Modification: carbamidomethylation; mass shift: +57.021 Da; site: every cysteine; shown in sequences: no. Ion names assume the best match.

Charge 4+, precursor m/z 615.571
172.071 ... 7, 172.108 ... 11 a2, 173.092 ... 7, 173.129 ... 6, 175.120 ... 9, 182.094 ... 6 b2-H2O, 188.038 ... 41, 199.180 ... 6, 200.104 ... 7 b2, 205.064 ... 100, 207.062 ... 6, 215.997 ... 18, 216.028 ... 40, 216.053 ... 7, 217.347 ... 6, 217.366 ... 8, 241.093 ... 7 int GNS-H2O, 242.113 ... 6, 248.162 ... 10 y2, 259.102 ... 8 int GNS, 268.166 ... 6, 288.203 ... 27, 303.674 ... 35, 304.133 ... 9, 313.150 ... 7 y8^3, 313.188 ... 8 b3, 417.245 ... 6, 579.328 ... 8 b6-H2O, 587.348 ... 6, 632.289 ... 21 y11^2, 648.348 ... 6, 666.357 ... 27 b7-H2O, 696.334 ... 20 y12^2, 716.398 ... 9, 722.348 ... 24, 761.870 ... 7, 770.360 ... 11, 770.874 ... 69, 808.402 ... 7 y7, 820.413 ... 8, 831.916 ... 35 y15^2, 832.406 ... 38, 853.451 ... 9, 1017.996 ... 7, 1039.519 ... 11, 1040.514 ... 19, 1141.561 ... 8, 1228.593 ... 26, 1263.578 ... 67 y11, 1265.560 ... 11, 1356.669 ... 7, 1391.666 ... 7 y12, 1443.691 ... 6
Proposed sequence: QAILGNSITAVKPDNESSKEETK
Match probability: 0.90
Formula: C103H175N29O40
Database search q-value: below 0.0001
Organism: Streptococcus mutans
Measured neutral mass: 2458.255 Da
Probably mixed in: GM[+15.9949]VPSGASTGEHEAVELR [z=3] - y1 (175.120); b2 (205.064); y2 (288.203); b3 (304.133); y3 (417.245); y5 (587.348); y6 (716.398); y7 (853.451); y9 (1039.519)

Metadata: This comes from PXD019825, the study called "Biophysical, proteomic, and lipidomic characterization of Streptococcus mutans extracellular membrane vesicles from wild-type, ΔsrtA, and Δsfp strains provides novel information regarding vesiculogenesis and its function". Material from Streptococcus mutans serotype C was analysed. Experimental condition: material: cytoplasmic membrane; medium: Terleckyj defined medium; genotype: wild type. The enzyme used for digestion was trypsin. Which instrument? Q Exactive HF.